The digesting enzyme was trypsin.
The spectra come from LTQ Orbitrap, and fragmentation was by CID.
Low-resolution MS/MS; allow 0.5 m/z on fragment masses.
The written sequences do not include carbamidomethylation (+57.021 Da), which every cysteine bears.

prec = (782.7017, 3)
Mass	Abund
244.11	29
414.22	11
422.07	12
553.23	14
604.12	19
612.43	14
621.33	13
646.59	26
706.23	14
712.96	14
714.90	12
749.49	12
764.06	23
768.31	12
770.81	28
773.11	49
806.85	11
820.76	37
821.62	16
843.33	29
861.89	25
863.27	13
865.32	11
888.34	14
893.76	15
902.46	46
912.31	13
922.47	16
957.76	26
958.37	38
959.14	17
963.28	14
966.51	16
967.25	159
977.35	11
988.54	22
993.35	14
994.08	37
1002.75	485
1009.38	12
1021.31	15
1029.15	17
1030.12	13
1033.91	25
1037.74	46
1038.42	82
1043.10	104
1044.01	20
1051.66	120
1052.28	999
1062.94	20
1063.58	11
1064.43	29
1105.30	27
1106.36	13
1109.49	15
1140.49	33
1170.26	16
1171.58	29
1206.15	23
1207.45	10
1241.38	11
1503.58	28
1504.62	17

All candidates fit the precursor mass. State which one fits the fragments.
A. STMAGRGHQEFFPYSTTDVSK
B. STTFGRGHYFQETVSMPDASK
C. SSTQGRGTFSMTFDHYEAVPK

SSTQGRGTFSMTFDHYEAVPK, choice C. The matched b and y ions number 3 for A, 6 for B and 23 for C.

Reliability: firm
Peak identities:
mz,ion
244.11,y2
820.76,b15++
843.33,y7
902.46,b16++
957.76,b17-H2O++
958.37,y8
967.25,b17++
1002.75,b18++
1009.38,b10
1043.10,b19-H2O++
1052.28,b19++
1140.49,b11
1503.58,b14
1504.62,b14 isotope